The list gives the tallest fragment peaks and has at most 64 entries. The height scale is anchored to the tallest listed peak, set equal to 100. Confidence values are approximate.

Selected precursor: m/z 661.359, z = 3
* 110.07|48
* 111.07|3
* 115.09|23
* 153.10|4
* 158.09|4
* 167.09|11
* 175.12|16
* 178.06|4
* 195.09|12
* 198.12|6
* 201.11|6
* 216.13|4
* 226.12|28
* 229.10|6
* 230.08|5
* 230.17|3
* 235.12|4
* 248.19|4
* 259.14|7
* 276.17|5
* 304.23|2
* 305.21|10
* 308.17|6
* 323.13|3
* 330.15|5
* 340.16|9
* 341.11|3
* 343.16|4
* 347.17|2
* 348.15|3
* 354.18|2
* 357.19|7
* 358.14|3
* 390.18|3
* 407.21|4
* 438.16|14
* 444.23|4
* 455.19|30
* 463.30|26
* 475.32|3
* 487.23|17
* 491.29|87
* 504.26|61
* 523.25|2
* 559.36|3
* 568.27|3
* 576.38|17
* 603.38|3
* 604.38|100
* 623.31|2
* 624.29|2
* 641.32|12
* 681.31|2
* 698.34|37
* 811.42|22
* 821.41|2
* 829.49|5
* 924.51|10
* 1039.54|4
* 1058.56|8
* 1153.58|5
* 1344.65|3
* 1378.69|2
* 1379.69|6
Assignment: (+304.21)-WLPQNDLLGHPMTR 99%
Calculated mass: 1981.0528 Da
Share of listed intensity explained: 86%
Bonds covered: 12 of 13
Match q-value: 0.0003
Residues whose order the peaks leave open: P3-Q4
Ions assigned: b(2) 604.38 | b(1) 491.29 | y(4) 504.26 | H immonium 110.07 | y(6) 698.34 | internal-PQND 455.19 | internal-PQ 226.12 | a(1) 463.30 | y(7) 811.42 | y(4)-17 487.23 | a(2) 576.38 | y(1) 175.12 | internal-GH 195.09 | y(5) 641.32 | internal-GH-28 167.09 | intact tag 305.21 | y(8) 924.51 | internal-PQN 340.16 | b(6) 1058.56 | y(2)-17 259.14 | internal-LGH 308.17 | internal-PM 229.10 | internal-PM-28 201.11 | internal-PQ-28 198.12 | internal-ND 230.08 | b(4) 829.49 | y(2) 276.17 | y(10) 1153.58 | internal-PMT 330.15 | y(9) 1039.54 | internal-HP 235.12 | y(3) 407.21 | internal-NDL 343.16 | y(1)-17 158.09 | internal-QND 358.14 | H immonium isotope 111.07 | internal-PQNDL 568.27 | y(3)-17 390.18 | y(5)-18 623.31 | y(12) 1378.69 | y(6)-17 681.31 | y(5)-17 624.29

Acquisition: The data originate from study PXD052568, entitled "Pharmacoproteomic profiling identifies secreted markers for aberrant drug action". This one is from Homo sapiens. Secretome or cell samples prepared by SP3 with trypsin/LysC digestion, TMT or TMTpro labelling, and high-pH reversed-phase fractionation. Nano-LC C18 (50 cm) separation, data-dependent HCD on Q Exactive or Orbitrap Fusion Lumos. Recorded for this sample: strain: HepaRG. The sample was digested using trypsin.